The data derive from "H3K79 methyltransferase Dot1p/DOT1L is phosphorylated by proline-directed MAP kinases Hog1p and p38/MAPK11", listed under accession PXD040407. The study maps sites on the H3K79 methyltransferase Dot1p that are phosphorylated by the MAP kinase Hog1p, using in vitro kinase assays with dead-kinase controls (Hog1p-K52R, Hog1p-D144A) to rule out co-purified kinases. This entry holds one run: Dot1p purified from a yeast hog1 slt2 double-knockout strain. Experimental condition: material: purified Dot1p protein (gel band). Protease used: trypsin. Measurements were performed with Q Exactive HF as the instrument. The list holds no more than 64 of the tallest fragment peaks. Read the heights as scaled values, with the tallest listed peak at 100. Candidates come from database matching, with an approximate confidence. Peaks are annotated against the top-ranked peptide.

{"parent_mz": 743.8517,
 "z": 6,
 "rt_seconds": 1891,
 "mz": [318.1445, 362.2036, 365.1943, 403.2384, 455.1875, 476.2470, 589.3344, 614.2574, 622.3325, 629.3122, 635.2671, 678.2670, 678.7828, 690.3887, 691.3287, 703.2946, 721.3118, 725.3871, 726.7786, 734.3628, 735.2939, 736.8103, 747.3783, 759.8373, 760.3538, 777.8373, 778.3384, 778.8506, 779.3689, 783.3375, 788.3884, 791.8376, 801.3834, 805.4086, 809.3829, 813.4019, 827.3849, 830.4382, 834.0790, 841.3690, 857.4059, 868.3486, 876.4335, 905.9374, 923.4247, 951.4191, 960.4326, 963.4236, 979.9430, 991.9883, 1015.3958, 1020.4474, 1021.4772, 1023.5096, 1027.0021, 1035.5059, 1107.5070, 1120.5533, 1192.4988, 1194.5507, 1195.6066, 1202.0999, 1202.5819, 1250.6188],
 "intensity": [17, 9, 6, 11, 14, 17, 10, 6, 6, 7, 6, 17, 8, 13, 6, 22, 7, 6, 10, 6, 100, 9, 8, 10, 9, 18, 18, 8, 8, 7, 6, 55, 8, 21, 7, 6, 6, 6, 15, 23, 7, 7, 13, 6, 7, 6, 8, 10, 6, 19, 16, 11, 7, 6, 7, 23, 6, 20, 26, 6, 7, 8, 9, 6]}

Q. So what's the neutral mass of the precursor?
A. 4457.067 Da [(m/z − 1.00728) × 6].

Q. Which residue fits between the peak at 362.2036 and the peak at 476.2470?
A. They sit 114.0434 apart, and that matches asparagine (N) (residue mass 114.0429).

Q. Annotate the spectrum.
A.
318.1445,internal-PYG
362.2036,y3
455.1875,internal-PNEN
476.2470,y4
589.3344,y5
629.3122,y17+++
678.2670,b12++
690.3887,y6
726.7786,b13-NH3++
735.2939,b13++
747.3783,y21+++
783.3375,b14-NH3++
788.3884,y7-NH3
791.8376,b14++
805.4086,y7
809.3829,y15-NH3++
834.0790,y23+++
841.3690,b15++
868.3486,b8
876.4335,y8
979.9430,b17++
991.9883,y18++
1015.3958,b9
1023.5096,y9
1027.0021,y19-NH3++
1035.5059,y19++
1120.5533,y21++
1195.6066,y11
1202.0999,y22++
1250.6188,y23++

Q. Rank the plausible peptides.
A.
1) SNSM(ox)ASHHFPNENIVYNPYGISPNHARPDTAFADTLNTNK - 98%